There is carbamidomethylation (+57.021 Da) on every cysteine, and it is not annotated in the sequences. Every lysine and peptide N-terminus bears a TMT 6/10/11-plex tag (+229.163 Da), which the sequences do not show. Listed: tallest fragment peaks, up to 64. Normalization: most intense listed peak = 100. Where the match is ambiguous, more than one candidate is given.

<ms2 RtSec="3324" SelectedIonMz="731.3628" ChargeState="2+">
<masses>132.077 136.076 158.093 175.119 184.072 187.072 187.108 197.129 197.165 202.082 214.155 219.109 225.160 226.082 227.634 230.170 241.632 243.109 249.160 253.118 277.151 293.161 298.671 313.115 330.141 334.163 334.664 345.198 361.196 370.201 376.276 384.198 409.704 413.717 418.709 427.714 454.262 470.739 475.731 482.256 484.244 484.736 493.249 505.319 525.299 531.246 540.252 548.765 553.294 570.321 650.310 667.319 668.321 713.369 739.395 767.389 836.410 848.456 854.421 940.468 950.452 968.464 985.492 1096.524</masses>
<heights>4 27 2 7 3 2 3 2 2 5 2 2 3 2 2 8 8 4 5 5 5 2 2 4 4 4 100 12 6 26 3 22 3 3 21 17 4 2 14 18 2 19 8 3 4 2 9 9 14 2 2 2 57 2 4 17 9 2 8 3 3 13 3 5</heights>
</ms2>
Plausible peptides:
#1 DHADVSNQLYA [secure, 99%]
Formula: C60[13C]4H97N16[15N]O22; Theoretical neutral mass: 1460.7099 Da; Precursor error: +0.8 ppm; Share of listed intensity explained: 60%; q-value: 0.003; Source protein: V-type proton ATPase subunit B, brain isoform (Atp6v1b2, P62814)
Ion assignments: {"b4": 668.321, "immonium Y": 136.076, "b5++": 384.198, "b6-H2O++": 418.709, "b7++": 484.736, "b2": 482.256, "b6++": 427.714, "b5": 767.389, "b7-H2O++": 475.731, "b3": 553.294, "b7": 968.464, "b1": 345.198, "b6-H2O": 836.410, "b8++": 548.765, "b8-NH3++": 540.252, "b6": 854.421, "intact tag": 230.170, "SN internal": 202.082, "y2": 253.118, "b8": 1096.524, "a3": 525.299, "a5": 739.395, "SNQ internal": 330.141, "NQ internal": 243.109, "a2": 454.262, "b7-H2O": 950.452, "VS internal": 187.108, "a7": 940.468, "SN-H2O internal": 184.072, "b4-H2O": 650.310, "AD internal": 187.072}

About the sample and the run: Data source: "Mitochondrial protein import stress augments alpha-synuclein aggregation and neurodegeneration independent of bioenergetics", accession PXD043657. Taxon: Mus musculus. Sample details: material: spinal cord, Triton X-100 insoluble fraction; extract: 0.5% Triton X-100 insoluble fraction. Digestion of the proteins employed trypsin. The instrument was Orbitrap Fusion Lumos.